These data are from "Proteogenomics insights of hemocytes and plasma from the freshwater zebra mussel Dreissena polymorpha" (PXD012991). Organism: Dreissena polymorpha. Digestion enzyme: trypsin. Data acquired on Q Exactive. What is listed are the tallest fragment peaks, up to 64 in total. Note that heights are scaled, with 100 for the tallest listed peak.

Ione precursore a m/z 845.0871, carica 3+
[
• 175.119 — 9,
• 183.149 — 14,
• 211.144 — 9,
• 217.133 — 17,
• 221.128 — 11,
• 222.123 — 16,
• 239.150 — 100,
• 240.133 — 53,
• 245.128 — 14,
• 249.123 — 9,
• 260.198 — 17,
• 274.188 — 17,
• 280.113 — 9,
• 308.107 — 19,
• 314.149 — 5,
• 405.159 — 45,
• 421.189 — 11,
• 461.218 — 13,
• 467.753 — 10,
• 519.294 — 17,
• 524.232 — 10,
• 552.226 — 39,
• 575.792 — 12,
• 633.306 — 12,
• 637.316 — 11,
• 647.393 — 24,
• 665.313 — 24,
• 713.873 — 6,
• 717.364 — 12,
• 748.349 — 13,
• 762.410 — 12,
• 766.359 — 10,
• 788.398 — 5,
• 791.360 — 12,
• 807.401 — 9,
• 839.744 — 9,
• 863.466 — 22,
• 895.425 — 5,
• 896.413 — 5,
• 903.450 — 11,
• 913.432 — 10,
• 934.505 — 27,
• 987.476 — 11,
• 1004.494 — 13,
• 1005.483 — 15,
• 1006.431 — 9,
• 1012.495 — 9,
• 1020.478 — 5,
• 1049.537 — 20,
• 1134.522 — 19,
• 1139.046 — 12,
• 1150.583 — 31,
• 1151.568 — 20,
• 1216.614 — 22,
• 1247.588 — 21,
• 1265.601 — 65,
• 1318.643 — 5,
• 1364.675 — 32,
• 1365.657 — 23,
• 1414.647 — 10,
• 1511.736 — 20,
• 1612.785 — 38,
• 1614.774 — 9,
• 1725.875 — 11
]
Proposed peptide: QKPFC[Carbamidomethyl]FITFVDTDATDKC[Carbamidomethyl]VLK (confidence 0.99)
PTMs: carbamidomethylation on C5 and carbamidomethylation on C18
Chemical formula: C114H177N27O34S2
Calculated monoisotopic mass: 2532.2393 Da
Share of listed intensity explained: 76%
Bonds covered: 14 of 20
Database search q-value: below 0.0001
Precursor neutral mass: 2532.239 Da
Residues the ladder does not order: Q1-K2, P3-F6, C18-V19, L20-K21
Peak labels:
int PF-CO 217.133
int TF-CO 221.128
b2-H2O+ 239.150
b2-NH3+ 240.133
int PF 245.128
int TF 249.123
y2+ 260.198
int FC[Carbamidomethyl]-CO 280.113
int FC[Carbamidomethyl] 308.107
int PFC[Carbamidomethyl] 405.159
int C[Carbamidomethyl]FI 421.189
y8++ 467.753
y4+ 519.294
int PFC[Carbamidomethyl]F 552.226
y10++ 575.792
y11++ 633.306
y5+ 647.393
int PFC[Carbamidomethyl]FI 665.313
y6+ 762.410
int PFC[Carbamidomethyl]FIT 766.359
b6-NH3+ 791.360
y7+ 863.466
b7-H2O+ 903.450
y8+ 934.505
b8-H2O+ 1004.494
b8-NH3+ 1005.483
y9+ 1049.537
y19++ 1139.046
y10+ 1150.583
b9-H2O+ 1151.568
y11-H2O+ 1247.588
y11+ 1265.601
y12+ 1364.675
b11-H2O+ 1365.657
y13+ 1511.736
y14+ 1612.785
y15+ 1725.875